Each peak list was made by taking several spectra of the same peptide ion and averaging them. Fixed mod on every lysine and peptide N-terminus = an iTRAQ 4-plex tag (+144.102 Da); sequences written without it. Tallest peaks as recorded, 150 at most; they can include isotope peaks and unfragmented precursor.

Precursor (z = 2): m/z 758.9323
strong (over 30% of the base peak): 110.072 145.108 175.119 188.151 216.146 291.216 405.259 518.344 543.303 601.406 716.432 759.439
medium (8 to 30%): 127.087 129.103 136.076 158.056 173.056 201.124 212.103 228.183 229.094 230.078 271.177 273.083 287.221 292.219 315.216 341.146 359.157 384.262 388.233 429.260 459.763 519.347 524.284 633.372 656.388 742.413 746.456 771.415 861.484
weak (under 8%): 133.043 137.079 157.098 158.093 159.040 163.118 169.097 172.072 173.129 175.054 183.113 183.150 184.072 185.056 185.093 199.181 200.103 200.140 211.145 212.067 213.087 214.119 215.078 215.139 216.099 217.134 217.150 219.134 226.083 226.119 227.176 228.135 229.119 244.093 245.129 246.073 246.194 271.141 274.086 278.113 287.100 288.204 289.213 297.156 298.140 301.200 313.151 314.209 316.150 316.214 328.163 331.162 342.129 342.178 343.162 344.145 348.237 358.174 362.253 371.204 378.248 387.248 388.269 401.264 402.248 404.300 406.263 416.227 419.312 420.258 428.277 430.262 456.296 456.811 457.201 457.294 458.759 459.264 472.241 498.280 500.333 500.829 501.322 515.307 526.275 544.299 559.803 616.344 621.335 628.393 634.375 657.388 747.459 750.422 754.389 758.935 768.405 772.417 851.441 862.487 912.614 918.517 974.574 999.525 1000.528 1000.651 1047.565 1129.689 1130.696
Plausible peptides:
1. AVNNIDIDINK	high, 99%
Modified residues: only the fixed ones
Calculated mass: 1515.8500 Da
Share of listed intensity explained: 46%
Cleavages seen: 10 of 10
From protein: GMP synthase [glutamine-hydrolyzing] (GMPS, Q8IJR9)
Residues: 350-360
Species: Plasmodium falciparum
Labelled peaks:
145.108: tag ion
188.151: a1
216.146: b1
217.150: b1 isotope
287.221: a2
291.216: y1
292.219: y1 isotope
315.216: b2
316.214: b2 isotope
328.163: internal VNN
342.178: internal NNI
343.162: internal NID
344.145: internal DID
387.248: y2-H2O
388.233: y2-NH3
401.264: a3
405.259: y2
406.263: y2 isotope
429.260: b3
430.262: b3 isotope
457.201: internal NNID
500.333: y3-H2O
501.322: y3-NH3
515.307: a4
518.344: y3
519.347: y3 isotope
526.275: b4-NH3
543.303: b4
544.299: b4 isotope
616.344: y4-NH3
628.393: a5
633.372: y4
634.375: y4 isotope
656.388: b5
657.388: b5 isotope
746.456: y5
747.459: y5 isotope
750.422: precursor-NH3++
754.389: b6-NH3
758.935: precursor++
771.415: b6
772.417: b6 isotope
861.484: y6
862.487: y6 isotope
974.574: y7
999.525: b8
1000.528: b8 isotope

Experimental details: Sampled organism(s): Plasmodium falciparum. Fragmented using HCD.